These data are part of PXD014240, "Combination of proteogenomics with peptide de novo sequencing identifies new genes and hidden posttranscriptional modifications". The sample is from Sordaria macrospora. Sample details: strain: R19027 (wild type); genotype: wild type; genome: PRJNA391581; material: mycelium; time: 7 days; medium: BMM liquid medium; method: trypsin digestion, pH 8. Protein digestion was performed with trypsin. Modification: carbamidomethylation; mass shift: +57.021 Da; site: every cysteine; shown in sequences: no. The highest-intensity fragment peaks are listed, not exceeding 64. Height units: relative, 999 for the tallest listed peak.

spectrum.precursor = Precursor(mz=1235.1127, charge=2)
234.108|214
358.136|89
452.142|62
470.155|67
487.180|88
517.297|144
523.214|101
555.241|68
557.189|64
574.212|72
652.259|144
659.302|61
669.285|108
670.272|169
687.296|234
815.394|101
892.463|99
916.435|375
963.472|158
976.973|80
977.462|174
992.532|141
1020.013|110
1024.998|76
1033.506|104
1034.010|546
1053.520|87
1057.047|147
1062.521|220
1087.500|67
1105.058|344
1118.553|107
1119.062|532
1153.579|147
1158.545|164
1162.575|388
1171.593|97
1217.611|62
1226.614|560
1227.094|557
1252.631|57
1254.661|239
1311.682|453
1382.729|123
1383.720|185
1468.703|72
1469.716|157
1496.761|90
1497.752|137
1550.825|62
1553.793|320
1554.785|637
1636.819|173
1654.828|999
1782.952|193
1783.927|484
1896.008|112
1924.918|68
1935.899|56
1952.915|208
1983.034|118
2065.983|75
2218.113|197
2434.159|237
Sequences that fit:
1) GGNEESLKTGNAGPRPACGVIGISQ (confident, 99%)
Mods: only the fixed ones
Share of listed intensity explained: 54%
Bond coverage: 15 of 24
Protein: Superoxide dismutase [Cu-Zn] (SMACR_05035, A0A8S9A5J0)
Protein positions: 130-154
Precursor neutral mass: 2468.211 Da
Order not shown by the fragments: G1-E4, P14-R15, P16-A17, C18-V20, G22-I23, S24-Q25
Labelled peaks:
234.108|214 = y2
358.136|89 = b4
452.142|62 = none
470.155|67 = b5-NH3
487.180|88 = b5
517.297|144 = y5
523.214|101 = none
555.241|68 = none
557.189|64 = b6-NH3
574.212|72 = b6
652.259|144 = none
659.302|61 = a7
669.285|108 = b7-H2O
670.272|169 = b7-NH3
687.296|234 = b7
815.394|101 = b8
892.463|99 = none
916.435|375 = b9
963.472|158 = none
976.973|80 = b20²⁺
977.462|174 = none
992.532|141 = none
1020.013|110 = none
1024.998|76 = b21-NH3²⁺
1033.506|104 = b21²⁺
1034.010|546 = none
1053.520|87 = b22-NH3²⁺
1057.047|147 = none
1062.521|220 = none
1087.500|67 = b11
1105.058|344 = none
1118.553|107 = b23²⁺
1119.062|532 = none
1153.579|147 = b24-NH3²⁺
1158.545|164 = b12
1162.575|388 = none
1171.593|97 = none
1217.611|62 = none
1226.614|560 = prec-NH3²⁺
1227.094|557 = none
1252.631|57 = none
1254.661|239 = y12
1311.682|453 = y13
1382.729|123 = y14
1383.720|185 = none
1468.703|72 = b15
1469.716|157 = none
1496.761|90 = y15
1497.752|137 = y15+i
1550.825|62 = none
1553.793|320 = y16
1554.785|637 = none
1636.819|173 = b17
1654.828|999 = y17
1782.952|193 = y18
1783.927|484 = none
1896.008|112 = y19
1924.918|68 = a20
1935.899|56 = b20-NH3
1952.915|208 = b20
1983.034|118 = y20
2065.983|75 = b21
2218.113|197 = b23-H2O
2434.159|237 = none